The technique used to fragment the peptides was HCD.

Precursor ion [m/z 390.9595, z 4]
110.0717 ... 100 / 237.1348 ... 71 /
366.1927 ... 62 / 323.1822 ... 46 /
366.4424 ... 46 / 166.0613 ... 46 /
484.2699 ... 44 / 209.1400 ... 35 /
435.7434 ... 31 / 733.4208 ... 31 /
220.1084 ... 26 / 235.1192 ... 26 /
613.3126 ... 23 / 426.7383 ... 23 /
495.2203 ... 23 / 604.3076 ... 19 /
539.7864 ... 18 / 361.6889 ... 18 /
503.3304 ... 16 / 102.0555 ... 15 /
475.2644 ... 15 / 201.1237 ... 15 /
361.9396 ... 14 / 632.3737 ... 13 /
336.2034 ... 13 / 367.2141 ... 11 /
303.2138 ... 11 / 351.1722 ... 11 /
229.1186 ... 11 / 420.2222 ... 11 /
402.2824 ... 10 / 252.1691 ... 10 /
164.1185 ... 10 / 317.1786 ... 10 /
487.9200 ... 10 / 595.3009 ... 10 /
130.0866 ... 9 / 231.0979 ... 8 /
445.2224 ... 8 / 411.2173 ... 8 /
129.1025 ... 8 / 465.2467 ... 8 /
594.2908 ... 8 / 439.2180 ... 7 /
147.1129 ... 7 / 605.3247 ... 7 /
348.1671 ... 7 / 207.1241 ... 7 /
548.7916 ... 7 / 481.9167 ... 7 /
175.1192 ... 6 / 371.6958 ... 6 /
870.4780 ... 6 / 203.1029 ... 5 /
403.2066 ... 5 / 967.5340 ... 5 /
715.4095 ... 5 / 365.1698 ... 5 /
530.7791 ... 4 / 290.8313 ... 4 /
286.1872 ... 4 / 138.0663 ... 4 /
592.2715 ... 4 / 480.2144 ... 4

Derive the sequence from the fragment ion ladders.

Converting the precursor at m/z 390.9595 (4+) to neutral mass gives 1559.809 Da.

y series (read from the C-terminus; start 19.018, water plus a proton):
y1 147.1129: +128.0951 = K
y2 303.2138: +156.1009 = R
y3 402.2824: +99.0686 = V
y4 503.3304: +101.0480 = T
y5 632.3737: +129.0433 = E
y6 733.4208: +101.0471 = T
y7 870.4780: +137.0572 = H
y8 967.5340: +97.0560 = P
MH+ - last y ion: 593.28 = residues left unassigned

We read the b series from the N-terminus, starting from a proton (1.007):
b2 237.1348: +236.1275 = tentatively H + V, order unknown
b3 336.2034: +99.0686 = V
b4 465.2467: +129.0433 = E
b5 594.2908: +129.0441 = E

Sequence with mass gaps: (236.1275 Da)VEEPHTETVRK.

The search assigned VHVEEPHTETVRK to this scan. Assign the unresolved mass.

236.1275 Da is VH, whose residues add up to 236.127.
Peptide mass: 1559.806 Da (calculated).

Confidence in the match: confident, 99%
Peak identities: 102.0555: imm E; 110.0717: imm H; 129.1025: y1-H2O; 130.0866: y1-NH3; 147.1129: y1; 201.1237: int. TV; 203.1029: int. TE-CO; 207.1241: int. PH-CO; 209.1400: a2; 229.1186: int. VE; 231.0979: int. TE; 235.1192: int. PH; 237.1348: b2; 252.1691: y4 2+; 286.1872: y2-NH3; 290.8313: y7 3+; 303.2138: y2; 323.1822: y8 3+; 336.2034: b3; 366.1927: y9 3+; 367.2141: y6 2+; 402.2824: y3; 426.7383: y7-H2O 2+; 435.7434: y7 2+; 465.2467: b4; 475.2644: y8-H2O 2+; 484.2699: y8 2+; 487.9200: y12 3+; 495.2203: int. HVEE; 503.3304: y4; 539.7864: y9-H2O 2+; 548.7916: y9 2+; 594.2908: b5; 604.3076: y10-H2O 2+; 613.3126: y10 2+; 632.3737: y5; 715.4095: y6-H2O; 733.4208: y6; 870.4780: y7; 967.5340: y8